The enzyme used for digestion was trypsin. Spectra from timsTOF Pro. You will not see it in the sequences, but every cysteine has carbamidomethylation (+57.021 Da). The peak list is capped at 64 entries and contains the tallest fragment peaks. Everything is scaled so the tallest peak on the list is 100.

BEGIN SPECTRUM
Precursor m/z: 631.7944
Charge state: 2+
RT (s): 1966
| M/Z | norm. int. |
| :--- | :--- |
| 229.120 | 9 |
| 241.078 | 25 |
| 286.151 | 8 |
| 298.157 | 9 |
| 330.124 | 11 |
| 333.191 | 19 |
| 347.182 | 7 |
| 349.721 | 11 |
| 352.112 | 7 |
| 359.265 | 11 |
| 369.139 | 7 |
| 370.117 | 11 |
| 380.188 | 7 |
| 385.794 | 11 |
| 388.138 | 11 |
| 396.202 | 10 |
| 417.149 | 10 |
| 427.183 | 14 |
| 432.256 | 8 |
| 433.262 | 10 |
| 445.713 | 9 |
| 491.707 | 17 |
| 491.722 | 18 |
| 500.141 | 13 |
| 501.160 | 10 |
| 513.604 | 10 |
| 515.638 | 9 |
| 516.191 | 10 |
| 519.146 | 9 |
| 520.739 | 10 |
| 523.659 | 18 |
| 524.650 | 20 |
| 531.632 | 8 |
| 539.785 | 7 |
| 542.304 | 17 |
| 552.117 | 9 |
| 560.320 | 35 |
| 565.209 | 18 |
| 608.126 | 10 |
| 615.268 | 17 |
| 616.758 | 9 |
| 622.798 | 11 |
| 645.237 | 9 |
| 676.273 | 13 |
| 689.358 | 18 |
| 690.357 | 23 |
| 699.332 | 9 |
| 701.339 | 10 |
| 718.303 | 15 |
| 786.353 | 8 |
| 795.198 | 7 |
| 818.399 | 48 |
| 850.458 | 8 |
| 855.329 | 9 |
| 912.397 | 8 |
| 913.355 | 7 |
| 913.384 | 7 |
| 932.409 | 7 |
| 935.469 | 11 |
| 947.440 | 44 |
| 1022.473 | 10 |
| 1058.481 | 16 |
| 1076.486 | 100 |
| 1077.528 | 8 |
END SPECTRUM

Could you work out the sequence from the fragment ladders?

Taking the precursor at m/z 631.7944 with its charge of 2+, we get a neutral mass of 1261.574 Da.

From a start of water plus a proton (19.018), the y ions read from the C-terminal end:
y2 333.191: +314.173 = a gap that fits K + W (order open)
y3 432.256: +99.065 = V
y4 560.320: +128.064 = Q
y5 689.358: +129.038 = E
y6 818.399: +129.041 = E
y7 947.440: +129.041 = E
y8 1076.486: +129.046 = E
Interval from the last y ion to the full peptide (MH+): 186.10 = a gap that fits W, or S + V (order open)

So far the sequence reads [186.10]EEEEQV[314.173], with masses in place of the unread parts.

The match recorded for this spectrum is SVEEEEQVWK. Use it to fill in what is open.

The gap of 186.10 is SV, calculated 186.100.
The gap of 314.173 is WK, calculated 314.174.
The whole peptide comes to 1261.583 Da, against 1261.574 measured.

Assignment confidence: 99%
Peaks accounted for:
333.19,y2+
427.18,b4-H2O+
432.26,y3+
516.19,int(EEEQ)
542.30,y4-H2O+
560.32,y4+
622.80,parent-H2O++
689.36,y5+
818.40,y6+
912.40,b8-H2O+
913.38,b8-NH3+
947.44,y7+
1058.48,y8-H2O+
1076.49,y8+